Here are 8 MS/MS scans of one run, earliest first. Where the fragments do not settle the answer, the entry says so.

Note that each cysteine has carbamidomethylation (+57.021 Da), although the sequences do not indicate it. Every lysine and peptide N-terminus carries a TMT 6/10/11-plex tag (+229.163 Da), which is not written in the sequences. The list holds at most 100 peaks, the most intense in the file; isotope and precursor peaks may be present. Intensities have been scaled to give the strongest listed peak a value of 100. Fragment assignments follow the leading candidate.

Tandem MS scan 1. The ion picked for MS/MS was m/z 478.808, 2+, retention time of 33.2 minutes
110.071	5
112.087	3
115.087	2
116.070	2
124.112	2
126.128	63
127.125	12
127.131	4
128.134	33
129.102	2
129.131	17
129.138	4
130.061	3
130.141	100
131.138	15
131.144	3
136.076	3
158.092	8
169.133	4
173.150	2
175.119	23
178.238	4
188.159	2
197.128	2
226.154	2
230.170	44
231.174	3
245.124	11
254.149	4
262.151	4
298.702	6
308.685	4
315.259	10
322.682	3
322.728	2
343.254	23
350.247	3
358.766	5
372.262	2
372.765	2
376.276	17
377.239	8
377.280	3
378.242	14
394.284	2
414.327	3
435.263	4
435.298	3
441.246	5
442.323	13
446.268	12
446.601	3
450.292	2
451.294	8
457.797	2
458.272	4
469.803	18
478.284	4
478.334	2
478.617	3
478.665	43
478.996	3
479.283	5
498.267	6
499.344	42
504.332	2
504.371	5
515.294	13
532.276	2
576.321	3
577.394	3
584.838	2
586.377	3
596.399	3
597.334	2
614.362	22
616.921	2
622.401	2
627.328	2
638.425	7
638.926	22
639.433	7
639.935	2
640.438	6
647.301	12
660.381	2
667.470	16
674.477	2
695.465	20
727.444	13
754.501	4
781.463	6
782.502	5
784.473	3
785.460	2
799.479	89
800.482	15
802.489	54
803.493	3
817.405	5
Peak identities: 175.119 [y1], 458.272 [y4], 515.294 [y5], 614.362 [y6], 343.254 [b1], 442.323 [b2], 499.344 [b3], 586.377 [b4], 782.502 [b6], 158.092 [y1-NH3], 441.246 [y4-NH3], 498.267 [y5-NH3], 597.334 [y6-NH3], 315.259 [a1], 414.327 [a2], 754.501 [a6], 469.803 [prec-H2O²⁺], 112.087 [immonium R-NH3], 230.170 [intact tag], 126.128 [reporter ion], 127.125 [reporter ion], 127.131 [reporter ion], 128.134 [reporter ion], 129.131 [reporter ion], 129.138 [reporter ion], 130.141 [reporter ion], 131.138 [reporter ion], 131.144 [reporter ion], 231.174 [intact tag isotope]
Candidates, best first:
1) LVGSPVR - 55%

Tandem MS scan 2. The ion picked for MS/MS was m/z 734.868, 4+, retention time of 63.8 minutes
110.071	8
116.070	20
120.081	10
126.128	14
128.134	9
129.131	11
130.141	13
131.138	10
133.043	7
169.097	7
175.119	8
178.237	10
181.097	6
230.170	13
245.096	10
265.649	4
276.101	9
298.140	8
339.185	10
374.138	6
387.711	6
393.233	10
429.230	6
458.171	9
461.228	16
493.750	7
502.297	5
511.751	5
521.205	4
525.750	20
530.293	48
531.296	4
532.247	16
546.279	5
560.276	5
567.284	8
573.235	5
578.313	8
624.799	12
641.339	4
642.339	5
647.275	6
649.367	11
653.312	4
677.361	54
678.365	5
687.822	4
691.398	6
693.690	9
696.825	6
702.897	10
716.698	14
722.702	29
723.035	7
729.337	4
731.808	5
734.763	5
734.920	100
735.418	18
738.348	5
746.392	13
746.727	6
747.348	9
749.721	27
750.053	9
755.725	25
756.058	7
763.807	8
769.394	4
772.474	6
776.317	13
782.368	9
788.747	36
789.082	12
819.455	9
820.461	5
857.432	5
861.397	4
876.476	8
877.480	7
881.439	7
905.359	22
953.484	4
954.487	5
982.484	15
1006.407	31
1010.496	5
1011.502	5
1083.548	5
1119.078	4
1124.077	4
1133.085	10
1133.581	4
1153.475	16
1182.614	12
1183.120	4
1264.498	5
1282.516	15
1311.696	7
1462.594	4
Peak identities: 116.070 [y1], 276.101 [y2], 573.235 [y5], 393.233 [b1], 782.368 [b4], 881.439 [b5], 982.484 [b6], 560.276 [b7²⁺], 624.799 [b8²⁺], 653.312 [b9²⁺], 696.825 [b10²⁺], 747.348 [b11²⁺], 861.397 [b13²⁺], 693.690 [b14³⁺], 1083.548 [b15²⁺], 722.702 [b15³⁺], 1133.085 [b16²⁺], 755.725 [b16³⁺], 1182.614 [b17²⁺], 788.747 [b17³⁺], 458.171 [y4-H2O], 687.822 [b10-H2O²⁺], 738.348 [b11-H2O²⁺], 1124.077 [b16-H2O²⁺], 954.487 [a6], 298.140 [int PAE], 110.071 [immonium H], 133.043 [immonium C(cam)], 230.170 [intact tag], 126.128 [reporter ion], 128.134 [reporter ion], 129.131 [reporter ion], 130.141 [reporter ion], 131.138 [reporter ion], 723.035 [b15³⁺ isotope], 756.058 [b16³⁺ isotope], 789.082 [b17³⁺ isotope], 1133.581 [b16²⁺ isotope], 1183.120 [b17²⁺ isotope]
Candidates, best first:
1) YTCQVTHEGSTVEKSVVPAECP - 99%

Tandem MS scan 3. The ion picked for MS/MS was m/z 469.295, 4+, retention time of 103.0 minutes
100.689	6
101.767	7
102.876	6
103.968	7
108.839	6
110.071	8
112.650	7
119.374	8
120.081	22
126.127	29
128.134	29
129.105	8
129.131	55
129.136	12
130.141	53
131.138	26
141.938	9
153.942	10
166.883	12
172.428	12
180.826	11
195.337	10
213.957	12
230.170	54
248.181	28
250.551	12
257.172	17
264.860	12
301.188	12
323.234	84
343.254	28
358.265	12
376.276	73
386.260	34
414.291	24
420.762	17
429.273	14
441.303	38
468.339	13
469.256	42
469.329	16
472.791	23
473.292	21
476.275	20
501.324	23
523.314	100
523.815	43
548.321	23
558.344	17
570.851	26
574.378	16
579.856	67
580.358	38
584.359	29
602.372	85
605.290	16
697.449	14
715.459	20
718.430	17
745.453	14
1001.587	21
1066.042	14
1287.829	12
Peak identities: nothing assigned
Candidates, best first: unassigned

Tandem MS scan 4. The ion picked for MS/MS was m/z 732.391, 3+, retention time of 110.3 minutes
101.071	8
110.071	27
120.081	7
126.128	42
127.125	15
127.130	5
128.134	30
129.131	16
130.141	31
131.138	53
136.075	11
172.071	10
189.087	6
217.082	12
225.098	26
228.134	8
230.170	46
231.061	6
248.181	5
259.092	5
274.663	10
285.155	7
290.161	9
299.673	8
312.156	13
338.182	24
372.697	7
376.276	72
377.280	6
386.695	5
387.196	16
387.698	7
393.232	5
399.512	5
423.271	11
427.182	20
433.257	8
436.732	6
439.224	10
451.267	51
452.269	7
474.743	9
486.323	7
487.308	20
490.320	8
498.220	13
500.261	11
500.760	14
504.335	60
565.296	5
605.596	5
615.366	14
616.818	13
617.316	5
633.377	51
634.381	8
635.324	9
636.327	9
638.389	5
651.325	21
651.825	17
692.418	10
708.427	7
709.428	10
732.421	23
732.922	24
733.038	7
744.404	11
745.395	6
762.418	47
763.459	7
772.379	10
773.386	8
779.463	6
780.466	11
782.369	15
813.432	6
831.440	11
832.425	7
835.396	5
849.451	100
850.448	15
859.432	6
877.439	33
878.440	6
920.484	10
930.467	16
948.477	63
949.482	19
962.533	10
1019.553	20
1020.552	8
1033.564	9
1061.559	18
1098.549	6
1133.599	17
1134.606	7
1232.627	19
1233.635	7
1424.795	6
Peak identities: nothing assigned
Candidates, best first: no confident match

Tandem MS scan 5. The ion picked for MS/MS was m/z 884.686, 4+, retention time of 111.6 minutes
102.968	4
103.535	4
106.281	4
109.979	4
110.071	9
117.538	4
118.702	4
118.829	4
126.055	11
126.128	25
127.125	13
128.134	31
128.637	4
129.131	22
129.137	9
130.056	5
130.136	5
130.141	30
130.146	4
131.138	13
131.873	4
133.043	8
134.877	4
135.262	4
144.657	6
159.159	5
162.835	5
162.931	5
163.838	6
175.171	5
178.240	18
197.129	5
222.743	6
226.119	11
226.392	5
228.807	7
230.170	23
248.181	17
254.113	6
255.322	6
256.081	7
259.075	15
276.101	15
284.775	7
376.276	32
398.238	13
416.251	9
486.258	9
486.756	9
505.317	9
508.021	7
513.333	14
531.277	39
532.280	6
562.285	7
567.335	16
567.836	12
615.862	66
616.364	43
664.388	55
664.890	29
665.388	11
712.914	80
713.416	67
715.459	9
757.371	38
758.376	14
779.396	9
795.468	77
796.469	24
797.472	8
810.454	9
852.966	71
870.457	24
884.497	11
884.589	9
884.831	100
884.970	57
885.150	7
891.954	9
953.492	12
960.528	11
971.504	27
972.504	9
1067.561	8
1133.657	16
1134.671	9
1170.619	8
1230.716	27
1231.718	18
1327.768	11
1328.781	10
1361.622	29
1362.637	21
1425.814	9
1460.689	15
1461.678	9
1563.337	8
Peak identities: nothing assigned
Candidates, best first: no confident match

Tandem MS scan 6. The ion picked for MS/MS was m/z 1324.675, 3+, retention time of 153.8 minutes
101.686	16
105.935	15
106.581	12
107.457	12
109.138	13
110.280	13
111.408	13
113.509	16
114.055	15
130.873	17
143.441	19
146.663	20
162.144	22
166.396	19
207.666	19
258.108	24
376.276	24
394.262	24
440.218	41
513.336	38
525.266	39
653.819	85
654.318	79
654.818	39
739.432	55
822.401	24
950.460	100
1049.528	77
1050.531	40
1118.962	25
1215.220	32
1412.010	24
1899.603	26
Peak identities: nothing assigned
Candidates, best first: no confident match

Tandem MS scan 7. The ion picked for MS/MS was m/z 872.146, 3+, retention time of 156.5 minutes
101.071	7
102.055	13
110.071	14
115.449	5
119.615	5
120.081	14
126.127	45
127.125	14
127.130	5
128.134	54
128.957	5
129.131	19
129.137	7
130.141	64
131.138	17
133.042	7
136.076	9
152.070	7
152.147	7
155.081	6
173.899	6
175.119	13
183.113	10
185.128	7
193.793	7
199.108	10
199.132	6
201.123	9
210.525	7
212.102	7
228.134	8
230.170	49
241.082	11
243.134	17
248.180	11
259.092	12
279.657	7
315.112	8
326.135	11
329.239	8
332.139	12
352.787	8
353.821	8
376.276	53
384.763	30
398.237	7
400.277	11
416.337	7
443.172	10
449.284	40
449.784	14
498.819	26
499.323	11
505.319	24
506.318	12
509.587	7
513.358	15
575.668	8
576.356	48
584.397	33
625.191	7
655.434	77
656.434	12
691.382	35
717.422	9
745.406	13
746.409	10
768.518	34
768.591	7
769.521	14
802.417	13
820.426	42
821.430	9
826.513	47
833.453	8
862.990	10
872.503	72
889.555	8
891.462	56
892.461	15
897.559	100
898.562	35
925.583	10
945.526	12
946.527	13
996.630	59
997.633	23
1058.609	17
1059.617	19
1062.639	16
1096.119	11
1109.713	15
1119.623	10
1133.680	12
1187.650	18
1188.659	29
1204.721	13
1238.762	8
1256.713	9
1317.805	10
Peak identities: nothing assigned
Candidates, best first: unknown

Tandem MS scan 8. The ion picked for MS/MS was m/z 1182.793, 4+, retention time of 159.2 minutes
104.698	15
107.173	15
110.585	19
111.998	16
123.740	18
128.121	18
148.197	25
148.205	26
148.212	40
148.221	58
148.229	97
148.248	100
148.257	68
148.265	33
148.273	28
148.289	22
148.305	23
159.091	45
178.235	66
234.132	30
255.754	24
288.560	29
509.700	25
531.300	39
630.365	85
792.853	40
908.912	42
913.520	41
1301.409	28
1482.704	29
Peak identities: nothing assigned
Candidates, best first: unknown

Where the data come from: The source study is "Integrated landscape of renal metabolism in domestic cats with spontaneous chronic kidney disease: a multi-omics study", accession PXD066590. In terms of species, the sample is from Felis catus. Experimental condition: material: kidney medulla. Proteolysis: trypsin. The mass spectrometer used for acquisition was Orbitrap Fusion Lumos.